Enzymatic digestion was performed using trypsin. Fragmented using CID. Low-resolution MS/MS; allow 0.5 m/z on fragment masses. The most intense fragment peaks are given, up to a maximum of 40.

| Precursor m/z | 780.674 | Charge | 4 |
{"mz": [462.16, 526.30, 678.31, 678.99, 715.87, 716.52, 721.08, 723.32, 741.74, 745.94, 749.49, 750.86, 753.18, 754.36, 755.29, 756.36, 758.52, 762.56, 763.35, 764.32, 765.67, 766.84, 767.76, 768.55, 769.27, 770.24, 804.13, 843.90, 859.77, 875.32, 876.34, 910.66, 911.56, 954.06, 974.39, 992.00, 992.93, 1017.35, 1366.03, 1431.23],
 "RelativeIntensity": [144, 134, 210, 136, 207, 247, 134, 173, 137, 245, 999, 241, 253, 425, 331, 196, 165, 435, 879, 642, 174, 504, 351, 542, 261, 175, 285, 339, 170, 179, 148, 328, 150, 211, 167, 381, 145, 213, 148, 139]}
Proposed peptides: {"AGVAGAVPIPSDEEGKEAVIAALVANVEAMIK": 0.90}
Molecular formula: C137H231N35O45S; Intensity explained: 14%; Backbone bonds with an ion: 6 of 31; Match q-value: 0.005; Neutral mass: 3118.667 Da; Residues whose order the peaks leave open: A1-V7, P8-P10, S11-L23, A25-E28, A29-M30, I31-K32
Identified fragments: y4 at 462.16; y8 at 875.32; y9 at 974.39; y22^3 at 763.35; b7 at 526.30; b30^2 at 1431.23